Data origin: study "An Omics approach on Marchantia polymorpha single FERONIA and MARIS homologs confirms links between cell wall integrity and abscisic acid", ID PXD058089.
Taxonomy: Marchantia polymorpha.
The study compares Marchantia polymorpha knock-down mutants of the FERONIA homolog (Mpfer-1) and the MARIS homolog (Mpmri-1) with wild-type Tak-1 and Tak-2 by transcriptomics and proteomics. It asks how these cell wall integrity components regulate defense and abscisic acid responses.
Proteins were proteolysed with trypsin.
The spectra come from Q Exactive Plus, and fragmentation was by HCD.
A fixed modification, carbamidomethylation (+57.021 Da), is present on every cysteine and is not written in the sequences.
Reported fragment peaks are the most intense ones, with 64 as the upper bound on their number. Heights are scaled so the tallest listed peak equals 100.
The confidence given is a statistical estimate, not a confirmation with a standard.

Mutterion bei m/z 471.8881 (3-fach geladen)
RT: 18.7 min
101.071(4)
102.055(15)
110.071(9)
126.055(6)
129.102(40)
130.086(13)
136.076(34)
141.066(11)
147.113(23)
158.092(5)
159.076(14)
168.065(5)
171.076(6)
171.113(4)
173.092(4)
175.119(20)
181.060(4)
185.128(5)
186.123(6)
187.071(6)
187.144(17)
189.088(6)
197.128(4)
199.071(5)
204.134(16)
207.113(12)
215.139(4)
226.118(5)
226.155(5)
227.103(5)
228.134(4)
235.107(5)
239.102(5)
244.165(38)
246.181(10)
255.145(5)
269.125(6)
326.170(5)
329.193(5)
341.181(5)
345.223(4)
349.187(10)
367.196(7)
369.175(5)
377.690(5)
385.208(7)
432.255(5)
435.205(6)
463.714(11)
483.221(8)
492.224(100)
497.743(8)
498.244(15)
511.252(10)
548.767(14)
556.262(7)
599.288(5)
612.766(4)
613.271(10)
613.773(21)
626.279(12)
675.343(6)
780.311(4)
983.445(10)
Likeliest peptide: ESTIGGDKDSGYGK [near certain, 99%]
Modifications: none
Monoisotopic mass: 1412.6420 Da
Precursor error: +0.4 ppm
Share of listed intensity explained: 57%
Backbone bonds with an ion: 11 of 13
Annotation: 102.055 (a1), 129.102 (y1-18), 130.086 (y1-17), 136.076 (Y immonium), 147.113 (y1), 171.113 (int(IG)), 186.123 (y2-18), 187.144 (int(TI-28)), 189.088 (a2), 197.128 (int(TI-18)), 199.071 (b2-18), 204.134 (y2), 215.139 (int(TI)), 228.134 (int(IGG)), 349.187 (y3-18), 367.196 (y3), 369.175 (y7-17(2+)), 377.690 (y7(2+)), 435.205 (y8(2+)), 463.714 (y9(2+)), 483.221 (y10-18(2+)), 492.224 (y10(2+)), 511.252 (y5), 548.767 (y11(2+)), 599.288 (y12(2+)), 626.279 (y6), 983.445 (y10)